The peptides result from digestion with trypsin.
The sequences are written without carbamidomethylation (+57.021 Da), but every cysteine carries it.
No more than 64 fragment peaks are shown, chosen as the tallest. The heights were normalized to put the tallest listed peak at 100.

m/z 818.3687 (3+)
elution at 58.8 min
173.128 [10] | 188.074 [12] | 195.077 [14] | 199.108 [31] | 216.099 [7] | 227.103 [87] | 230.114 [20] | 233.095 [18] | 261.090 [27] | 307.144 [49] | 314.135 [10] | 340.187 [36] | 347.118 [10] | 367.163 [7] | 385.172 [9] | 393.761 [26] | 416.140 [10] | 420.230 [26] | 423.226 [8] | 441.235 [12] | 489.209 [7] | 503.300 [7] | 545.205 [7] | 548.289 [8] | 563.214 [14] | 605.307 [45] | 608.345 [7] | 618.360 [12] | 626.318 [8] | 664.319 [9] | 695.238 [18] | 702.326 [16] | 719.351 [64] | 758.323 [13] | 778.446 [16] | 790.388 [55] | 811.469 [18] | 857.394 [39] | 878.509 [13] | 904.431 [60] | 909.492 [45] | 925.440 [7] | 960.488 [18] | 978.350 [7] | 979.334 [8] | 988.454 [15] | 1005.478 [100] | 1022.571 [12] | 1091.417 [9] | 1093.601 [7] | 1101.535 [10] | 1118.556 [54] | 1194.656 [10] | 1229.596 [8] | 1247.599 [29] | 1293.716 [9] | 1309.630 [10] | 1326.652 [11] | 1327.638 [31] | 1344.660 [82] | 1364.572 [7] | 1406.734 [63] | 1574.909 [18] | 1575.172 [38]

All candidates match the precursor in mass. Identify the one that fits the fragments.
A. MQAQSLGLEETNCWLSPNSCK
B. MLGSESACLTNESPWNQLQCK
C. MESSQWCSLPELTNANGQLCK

Which one? C, MESSQWCSLPELTNANGQLCK. How many b and y ions does each candidate match? 1 for A, 4 for B and 13 for C.

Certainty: near certain
Peak assignments:
1005.478	y9
227.103	int PE
1344.660	y12
719.351	y6
904.431	y8
790.388	y7
1118.556	y10
307.144	y2
605.307	y5
340.187	int LPE
199.108	int PE-CO
1327.638	y12-NH3
1247.599	y11
261.090	b2
420.230	y3
233.095	a2
702.326	y6-NH3
988.454	y9-NH3
563.214	b5
441.235	int PELT
1326.652	y12-H2O
347.118	int WC
1101.535	y10-NH3
664.319	y12-NH3++
626.318	int PELTNA
979.334	b8-NH3
1229.596	y11-H2O
548.289	y4
216.099	int SQ
978.350	b8-H2O
545.205	b5-H2O
489.209	int SSQW